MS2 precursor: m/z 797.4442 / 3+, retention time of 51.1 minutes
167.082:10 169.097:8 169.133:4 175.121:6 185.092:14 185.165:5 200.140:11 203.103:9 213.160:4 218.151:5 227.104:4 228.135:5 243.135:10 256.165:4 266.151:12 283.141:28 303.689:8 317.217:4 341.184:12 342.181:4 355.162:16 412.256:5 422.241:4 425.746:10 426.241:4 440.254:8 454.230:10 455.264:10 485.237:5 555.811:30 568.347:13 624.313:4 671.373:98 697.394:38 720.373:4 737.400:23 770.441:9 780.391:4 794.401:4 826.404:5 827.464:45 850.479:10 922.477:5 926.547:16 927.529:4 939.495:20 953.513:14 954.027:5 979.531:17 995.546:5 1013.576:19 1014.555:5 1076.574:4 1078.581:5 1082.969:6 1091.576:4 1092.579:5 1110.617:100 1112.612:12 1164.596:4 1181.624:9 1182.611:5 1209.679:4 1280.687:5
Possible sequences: {"TAPTNPPFLIEVPSVGVPEQVAK": "90%"}
Mass error: +9.0 ppm
Bond coverage: 11 of 22
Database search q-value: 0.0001
Source protein: ABC-type transport auxiliary lipoprotein component domain-containing protein (WL73_15525, A0A107FXX4)
Fragment annotation:
167.082 10 internal PS-H2O
169.097 8 internal AP
169.133 4 n/a
175.121 6 n/a
185.092 14 internal PS
185.165 5 n/a
200.140 11 y2-H2O+
203.103 9 n/a
213.160 4 n/a
218.151 5 y2+
227.104 4 internal PE
228.135 5 internal QV
243.135 10 internal IE
256.165 4 internal VGV
266.151 12 n/a
283.141 28 n/a
303.689 8 n/a
317.217 4 y3+
341.184 12 internal PSVG
342.181 4 internal PPF
355.162 16 internal PEQ
412.256 5 n/a
422.241 4 n/a
425.746 10 n/a
426.241 4 n/a
440.254 8 internal PSVGV
454.230 10 internal VPEQ
455.264 10 internal PPFL
485.237 5 b5+
555.811 30 y11++
568.347 13 internal PPFLI
624.313 4 n/a
671.373 98 y6+
697.394 38 internal PPFLIE
720.373 4 n/a
737.400 23 n/a
770.441 9 y7+
780.391 4 n/a
794.401 4 n/a
826.404 5 b8+
827.464 45 y8+
850.479 10 n/a
922.477 5 b9-NH3+
926.547 16 n/a
927.529 4 n/a
939.495 20 b9+
953.513 14 n/a
954.027 5 n/a
979.531 17 n/a
995.546 5 y10-H2O+
1013.576 19 y10+
1014.555 5 n/a
1076.574 4 n/a
1078.581 5 n/a
1082.969 6 n/a
1091.576 4 n/a
1092.579 5 n/a
1110.617 100 y11+
1112.612 12 n/a
1164.596 4 b11-NH3+
1181.624 9 b11+
1182.611 5 n/a
1209.679 4 y12+
1280.687 5 b12+

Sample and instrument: Sample origin: Burkholderia sp. H5.7(2011). Recorded for this sample: strain: SRS-46; genome: SAMN08567954; material: cells; treatment: uranyl nitrate; dose: 1000 µM uranium; time: 1 day; medium: 4 M medium with 0.04% yeast extract. Digest: trypsin. Mass spectrometer used: Q Exactive.